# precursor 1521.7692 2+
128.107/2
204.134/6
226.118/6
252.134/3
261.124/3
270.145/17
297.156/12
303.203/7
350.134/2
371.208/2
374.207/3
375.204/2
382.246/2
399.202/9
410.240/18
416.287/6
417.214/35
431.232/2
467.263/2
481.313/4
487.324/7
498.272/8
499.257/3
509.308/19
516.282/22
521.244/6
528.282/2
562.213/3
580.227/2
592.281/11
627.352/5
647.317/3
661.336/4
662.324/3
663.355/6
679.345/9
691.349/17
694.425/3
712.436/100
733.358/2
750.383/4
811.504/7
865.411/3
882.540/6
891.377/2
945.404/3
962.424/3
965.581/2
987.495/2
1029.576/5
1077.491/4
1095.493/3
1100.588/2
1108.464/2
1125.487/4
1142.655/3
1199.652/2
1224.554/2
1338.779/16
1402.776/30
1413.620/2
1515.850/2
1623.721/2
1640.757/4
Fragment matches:
204.134 → y2
303.203 → y3
416.287 → y4
487.324 → y5
712.436 → y7
811.504 → y8
882.540 → y9
1029.576 → y10
1142.655 → y11
1402.776 → y13
1515.850 → y14
270.145 → b2
417.214 → b3
516.282 → b4
679.345 → b5
750.383 → b6
865.411 → b7
1095.493 → b9
1413.620 → b12
1640.757 → b14
965.581 → y10-CH4SO
1338.779 → y13-CH4SO
252.134 → b2-H2O
399.202 → b3-H2O
498.272 → b4-H2O
499.257 → b4-NH3
661.336 → b5-H2O
662.324 → b5-NH3
733.358 → b6-NH3
1077.491 → b9-H2O
1224.554 → b10-H2O
1623.721 → b14-NH3
128.107 → a1
226.118 → int(PQ)
261.124 → int(PY)
297.156 → int(PQA)
350.134 → int(YAD)
374.207 → int(IPY)
410.240 → int(PQAL)
431.232 → int(LM(+15.99)AV)
509.308 → int(PQALV)
521.244 → int(PYLM(+15.99))
592.281 → int(PYLM(+15.99)A)
691.349 → int(PYLM(+15.99)AV)
Best hit: (+42.01)-LNFVYADETFNGNIPYLM(+15.99)AVPQALVGK
Conf.: medium, 75%
Competing matches: nothing close

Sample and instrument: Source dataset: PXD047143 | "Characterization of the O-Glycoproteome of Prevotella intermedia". Source organism: Prevotella intermedia ATCC 25611 = DSM 20706. Recorded for this sample: strain: ATCC 25611. The enzyme used for digestion was trypsin. Acquisition instrument: Orbitrap Fusion Lumos.